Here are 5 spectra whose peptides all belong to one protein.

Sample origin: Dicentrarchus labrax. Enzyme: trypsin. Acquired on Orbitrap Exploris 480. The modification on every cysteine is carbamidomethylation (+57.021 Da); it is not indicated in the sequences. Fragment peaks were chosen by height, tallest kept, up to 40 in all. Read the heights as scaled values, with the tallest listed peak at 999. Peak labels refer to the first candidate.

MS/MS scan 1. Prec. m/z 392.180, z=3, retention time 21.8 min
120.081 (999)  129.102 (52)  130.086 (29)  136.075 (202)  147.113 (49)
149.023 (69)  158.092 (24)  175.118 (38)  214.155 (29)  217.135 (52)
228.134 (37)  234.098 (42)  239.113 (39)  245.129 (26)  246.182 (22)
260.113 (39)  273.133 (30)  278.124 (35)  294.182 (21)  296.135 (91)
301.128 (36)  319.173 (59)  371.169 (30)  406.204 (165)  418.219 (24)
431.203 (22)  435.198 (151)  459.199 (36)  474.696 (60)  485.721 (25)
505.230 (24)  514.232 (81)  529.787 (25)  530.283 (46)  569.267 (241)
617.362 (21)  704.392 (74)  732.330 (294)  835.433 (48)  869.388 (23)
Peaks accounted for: 175.118 = y(1), 319.173 = y(3), 406.204 = y(4), 569.267 = y(5), 732.330 = y(6), 869.388 = y(7), 435.198 = y(7)++, 485.721 = y(8)++, 514.232 = y(9)++, 158.092 = y(1)-NH3, 505.230 = y(9)-H2O++, 239.113 = internal-TH, 273.133 = internal-HY-CO, 278.124 = internal-GTH-H2O, 296.135 = internal-GTH, 301.128 = internal-HY, 459.199 = internal-GTHY, 120.081 = imm. F, 136.075 = imm. Y
Possible identities:
#1 FGTHYYSSGR 99%

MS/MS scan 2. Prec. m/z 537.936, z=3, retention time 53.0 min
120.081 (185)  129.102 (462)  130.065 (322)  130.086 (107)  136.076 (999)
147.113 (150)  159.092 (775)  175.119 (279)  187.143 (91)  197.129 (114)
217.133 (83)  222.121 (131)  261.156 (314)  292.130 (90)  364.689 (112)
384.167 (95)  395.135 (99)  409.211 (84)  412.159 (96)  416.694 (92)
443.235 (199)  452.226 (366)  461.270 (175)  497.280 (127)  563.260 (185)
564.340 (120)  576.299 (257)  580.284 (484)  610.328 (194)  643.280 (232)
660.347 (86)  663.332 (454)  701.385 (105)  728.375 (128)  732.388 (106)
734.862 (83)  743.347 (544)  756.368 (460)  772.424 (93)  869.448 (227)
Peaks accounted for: 175.119 = y(1), 452.226 = y(3), 580.284 = y(4), 743.347 = y(5), 643.280 = b(6), 756.368 = b(7), 869.448 = b(8), 563.260 = y(4)-NH3, 728.375 = a(7), 292.130 = internal-YQ, 136.076 = imm. Y
Possible identities:
#1 LGGHYDLLYQYNR 99%

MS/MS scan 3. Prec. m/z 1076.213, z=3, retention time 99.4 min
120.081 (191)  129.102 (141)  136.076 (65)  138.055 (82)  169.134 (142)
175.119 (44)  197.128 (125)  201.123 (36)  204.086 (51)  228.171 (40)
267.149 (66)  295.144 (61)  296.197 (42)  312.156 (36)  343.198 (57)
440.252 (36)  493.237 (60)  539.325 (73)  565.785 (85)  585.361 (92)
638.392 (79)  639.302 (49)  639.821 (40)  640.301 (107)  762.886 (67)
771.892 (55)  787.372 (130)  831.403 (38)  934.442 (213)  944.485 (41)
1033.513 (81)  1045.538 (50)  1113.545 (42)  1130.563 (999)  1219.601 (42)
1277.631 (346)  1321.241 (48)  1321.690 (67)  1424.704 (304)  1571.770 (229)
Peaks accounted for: 175.119 = y(1), 493.237 = y(5), 640.301 = y(6), 787.372 = y(7), 934.442 = y(8), 1033.513 = y(9), 1130.563 = y(10), 565.785 = y(10)++, 1277.631 = y(11), 1424.704 = y(12), 1571.770 = y(13), 228.171 = b(2), 343.198 = b(3), 440.252 = b(4), 539.325 = b(5), 638.392 = b(6), 771.892 = b(16)++, 1113.545 = y(10)-NH3, 762.886 = b(16)-H2O++, 169.134 = internal-PV-CO, 197.128 = internal-PV, 201.123 = internal-VT, 267.149 = internal-FF-CO, 295.144 = internal-FF, 296.197 = internal-PVV, 312.156 = internal-DPV, 120.081 = imm. F
Possible identities:
#1 VKDPVVTSSGSVNANSLFFFPVFFFSGSSR 99%

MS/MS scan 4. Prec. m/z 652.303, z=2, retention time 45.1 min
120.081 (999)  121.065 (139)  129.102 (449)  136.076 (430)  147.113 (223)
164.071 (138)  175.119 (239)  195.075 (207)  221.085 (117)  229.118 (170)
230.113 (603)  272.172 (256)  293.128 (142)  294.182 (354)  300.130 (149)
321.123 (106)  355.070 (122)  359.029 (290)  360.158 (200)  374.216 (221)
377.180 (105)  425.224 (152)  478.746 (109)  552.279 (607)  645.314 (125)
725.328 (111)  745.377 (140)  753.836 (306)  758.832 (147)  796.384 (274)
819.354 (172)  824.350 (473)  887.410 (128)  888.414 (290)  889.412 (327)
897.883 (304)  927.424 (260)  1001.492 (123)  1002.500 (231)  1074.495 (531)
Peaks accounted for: 147.113 = y(1), 294.182 = y(2), 796.384 = y(7), 927.424 = y(8), 1074.495 = y(9), 230.113 = b(2), 377.180 = b(3), 129.102 = y(1)-H2O, 360.158 = b(3)-NH3, 120.081 = imm. F
Possible identities:
#1 TQFMSNTEAFK 99%

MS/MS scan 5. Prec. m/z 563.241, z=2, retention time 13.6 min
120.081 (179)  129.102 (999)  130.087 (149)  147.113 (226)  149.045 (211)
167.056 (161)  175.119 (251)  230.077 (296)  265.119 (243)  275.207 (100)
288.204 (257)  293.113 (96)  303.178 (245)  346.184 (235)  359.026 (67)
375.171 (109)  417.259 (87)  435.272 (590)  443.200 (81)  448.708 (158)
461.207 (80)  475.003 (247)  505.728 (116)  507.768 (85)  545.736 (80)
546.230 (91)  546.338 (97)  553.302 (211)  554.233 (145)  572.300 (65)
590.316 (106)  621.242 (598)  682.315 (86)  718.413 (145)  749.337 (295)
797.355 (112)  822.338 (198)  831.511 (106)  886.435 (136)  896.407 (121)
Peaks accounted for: 175.119 = y(1), 346.184 = y(3), 461.207 = y(4), 621.242 = y(5), 749.337 = y(6), 375.171 = y(6)++, 896.407 = y(7), 448.708 = y(7)++, 505.728 = y(8)++, 230.077 = b(2), 443.200 = y(4)-H2O, 554.233 = prec-H2O++, 120.081 = imm. F
Possible identities:
#1 DNFKCDNGR 99%

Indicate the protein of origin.
Complement component 6, duplicate 2 (LOC127370008, A0A8C4NZE6).

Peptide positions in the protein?
DNFKCDNGR (238-246), VKDPVVTSSGSVNANSLFFFPVFFFSGSSR (363-392), TQFMSNTEAFK (393-403), FGTHYYSSGR (461-470), LGGHYDLLYQYNR (471-483).

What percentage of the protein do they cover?
They account for 73 of the protein's 1035 residues (7%).